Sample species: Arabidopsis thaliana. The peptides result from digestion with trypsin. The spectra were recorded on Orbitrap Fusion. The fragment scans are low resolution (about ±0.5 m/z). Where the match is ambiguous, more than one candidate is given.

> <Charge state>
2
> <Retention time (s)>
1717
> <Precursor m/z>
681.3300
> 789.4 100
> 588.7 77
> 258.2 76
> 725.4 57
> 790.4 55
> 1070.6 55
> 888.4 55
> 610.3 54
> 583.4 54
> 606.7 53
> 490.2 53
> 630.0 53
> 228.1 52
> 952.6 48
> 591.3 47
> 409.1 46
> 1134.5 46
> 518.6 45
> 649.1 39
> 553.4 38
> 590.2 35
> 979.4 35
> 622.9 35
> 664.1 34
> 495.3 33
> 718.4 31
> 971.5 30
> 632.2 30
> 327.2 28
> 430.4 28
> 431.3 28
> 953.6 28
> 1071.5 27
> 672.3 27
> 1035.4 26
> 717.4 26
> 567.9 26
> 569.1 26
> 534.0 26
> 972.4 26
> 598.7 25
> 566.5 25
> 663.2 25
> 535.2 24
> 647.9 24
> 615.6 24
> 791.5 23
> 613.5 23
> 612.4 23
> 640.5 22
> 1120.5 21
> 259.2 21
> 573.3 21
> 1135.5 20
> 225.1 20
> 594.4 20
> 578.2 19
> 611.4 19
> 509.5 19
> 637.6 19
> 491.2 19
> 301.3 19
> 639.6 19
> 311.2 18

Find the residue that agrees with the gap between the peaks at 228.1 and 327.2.
The distance between the peaks is 99.1, which fits the residue mass of valine (V), 99.1.

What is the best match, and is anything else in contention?
1) VQVM(+15.99)YDKYSGR | 0.99

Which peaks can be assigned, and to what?
y5 610.3, y6 725.4, y7 888.4, y8 1035.4, y9 1134.5, y9(2+) 567.9, b2 228.1, b3 327.2, b10(2+) 594.4, y3-18 301.3, precursor-18(2+) 672.3, y5 M+1 611.4, y9 M+1 1135.5

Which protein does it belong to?
Small ribosomal subunit protein cS22 (PSRP2, Q8VYM4), residues 105 to 115 (not unique: other genes encoding it, 2).

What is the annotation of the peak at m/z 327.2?
That peak, m/z 327.2, is b3: the first 3 residues (VQV), charge 1+.

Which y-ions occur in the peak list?
y5, y6, y7, y8 and y9.